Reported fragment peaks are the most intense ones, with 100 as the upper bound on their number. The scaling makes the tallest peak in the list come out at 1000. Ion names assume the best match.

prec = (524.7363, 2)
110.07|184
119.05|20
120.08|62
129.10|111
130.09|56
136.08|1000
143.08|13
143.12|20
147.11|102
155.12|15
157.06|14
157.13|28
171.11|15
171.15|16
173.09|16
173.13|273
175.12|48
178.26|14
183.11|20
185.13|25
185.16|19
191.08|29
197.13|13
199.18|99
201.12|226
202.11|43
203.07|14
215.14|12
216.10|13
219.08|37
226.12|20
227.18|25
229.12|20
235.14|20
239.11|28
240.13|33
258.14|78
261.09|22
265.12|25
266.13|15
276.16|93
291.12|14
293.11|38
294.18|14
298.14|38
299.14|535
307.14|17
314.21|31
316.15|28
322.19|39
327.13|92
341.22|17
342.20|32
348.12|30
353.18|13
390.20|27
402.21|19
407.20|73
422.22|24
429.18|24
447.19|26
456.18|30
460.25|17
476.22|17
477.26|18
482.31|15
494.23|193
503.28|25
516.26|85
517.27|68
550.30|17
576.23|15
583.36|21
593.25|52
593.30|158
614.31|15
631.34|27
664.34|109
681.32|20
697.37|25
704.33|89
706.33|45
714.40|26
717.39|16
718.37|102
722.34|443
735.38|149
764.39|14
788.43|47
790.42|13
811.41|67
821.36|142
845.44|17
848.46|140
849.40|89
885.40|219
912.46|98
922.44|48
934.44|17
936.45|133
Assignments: {"y1": 147.11, "y2": 276.16, "y3": 407.20, "y4": 494.23, "y5": 593.30, "y6": 722.34, "y7": 885.40, "b2": 327.13, "b3": 456.18, "y1-H2O": 129.10, "y1-NH3": 130.09, "y2-H2O": 258.14, "y4-H2O": 476.22, "y6-H2O": 704.33, "a2": 299.14, "int(SM-CO)": 191.08, "int(EV-CO)": 201.12, "int(SM)": 219.08, "int(EV)": 229.12, "int(ME)": 261.09, "int(YE-CO)": 265.12, "int(YE)": 293.11, "int(EVS-H2O)": 298.14, "int(EVS)": 316.15, "int(SME)": 348.12, "int(EVSM)": 447.19, "immonium Y": 136.08}
Leading candidate: YYEVSMEK
Posterior probability: 0.99
PTMs: none
Molecular formula: C47H69N9O16S
Precursor mass error: -0.2 ppm
Matched intensity: 55%
Cleavages seen: 7 of 7
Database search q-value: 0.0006
From protein: Coronin-2A (Coro2a, Q8C0P5)
Position in protein: 297-304
Taxon: Mus musculus
Neutral mass: 1047.458 Da
Order taken from the database: none

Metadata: Sample from Mus musculus. The sample: strain: Min6; material: pancreatic beta cell line cells; treatment: anti-Flag pull-down; extract: Flag immunoprecipitation eluate. The proteins were cleaved with trypsin. Tandem mass spectra were obtained on Orbitrap Fusion Lumos by means of HCD fragmentation.